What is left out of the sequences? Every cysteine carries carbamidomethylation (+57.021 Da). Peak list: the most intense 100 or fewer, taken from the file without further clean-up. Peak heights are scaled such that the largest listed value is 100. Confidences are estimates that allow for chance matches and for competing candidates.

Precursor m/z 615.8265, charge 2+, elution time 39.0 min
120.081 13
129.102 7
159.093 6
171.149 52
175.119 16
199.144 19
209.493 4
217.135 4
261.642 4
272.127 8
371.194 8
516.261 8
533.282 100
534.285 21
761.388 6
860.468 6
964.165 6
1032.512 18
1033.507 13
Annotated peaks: 175.119 = y1 | 533.282 = y4 | 761.388 = y6 | 860.468 = y7 | 1032.512 = y9 | 199.144 = b2 | 371.194 = b4 | 516.261 = y4-NH3 | 171.149 = a2 | 272.127 = int VGD | 120.081 = immonium F | 534.285 = y4 iso1 | 1033.507 = y9 iso1
Peptide: VVGDVLDPFNR
Posterior probability: 99%
Not ruled out: -
PTMs: none; Chemical formula: C55H87N15O17; Monoisotopic mass: 1229.6404 Da; Intensity explained: 91%; Source protein: Protein FLOWERING LOCUS T (FT, Q9SXZ2); Location: 14-24; Species: Arabidopsis thaliana; Order not shown by the fragments: G3-D4, L6-D7, P8-N10

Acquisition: Sample from Arabidopsis thaliana. Conditions of this sample: material: flowers; genotype: ILP1-GFP transgenic; treatment: pull-down with ILP1-GFP bait; extract: GFP-Trap immunoprecipitate. Cleaved with trypsin. Precursors were fragmented using HCD; instrument: LTQ Orbitrap Elite.